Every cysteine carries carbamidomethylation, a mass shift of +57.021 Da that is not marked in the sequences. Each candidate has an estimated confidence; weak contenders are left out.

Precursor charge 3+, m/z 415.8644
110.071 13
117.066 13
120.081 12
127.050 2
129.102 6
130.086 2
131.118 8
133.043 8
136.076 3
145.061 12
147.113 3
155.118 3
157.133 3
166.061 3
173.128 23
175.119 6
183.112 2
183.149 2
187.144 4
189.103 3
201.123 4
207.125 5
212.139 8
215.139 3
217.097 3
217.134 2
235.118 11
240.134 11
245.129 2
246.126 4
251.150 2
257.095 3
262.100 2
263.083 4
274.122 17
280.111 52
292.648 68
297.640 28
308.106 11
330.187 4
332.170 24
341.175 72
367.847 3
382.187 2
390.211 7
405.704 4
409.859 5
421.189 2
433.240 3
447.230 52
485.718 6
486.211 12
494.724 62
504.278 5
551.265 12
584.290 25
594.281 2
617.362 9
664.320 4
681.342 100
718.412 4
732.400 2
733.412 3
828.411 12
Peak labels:
175.119  y1
390.211  y4
447.230  y5
584.290  y6
292.648  y6 2+
681.342  y7
341.175  y7 2+
828.411  y8
494.724  y9 2+
551.265  y10 2+
367.847  y10 3+
145.061  b2
664.320  y7-NH3
332.170  y7-H2O 2+
405.704  y8-H2O 2+
485.718  y9-H2O 2+
486.211  y9-NH3 2+
127.050  b2-H2O
240.134  b3-H2O
117.066  a2
409.859  prec-H2O 3+
173.128  internal SL-CO
183.112  internal SL-H2O
201.123  internal SL
207.125  internal PH-CO
217.134  internal FP-CO
235.118  internal PH
245.129  internal FP
246.126  internal LC-CO
274.122  internal LC
280.111  internal CF-CO
308.106  internal CF
382.187  internal FPH
421.189  internal LCF
110.071  imm H
120.081  imm F
133.043  imm C(cam)
Matches:
- GSLCFPHGGTGR (prob. 99%)
Modified residues: only the fixed ones; Matched intensity: 85%; Bonds covered: 8 of 11; Measured neutral mass: 1244.571 Da; Order not shown by the fragments: G1-S2, G9-G11

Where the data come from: Recorded for this sample: run type: standard; material: synthetic tryptic peptide pool. Fragmentation by HCD; spectra measured on Orbitrap Fusion ETD. Origin: chemical peptide synthesis.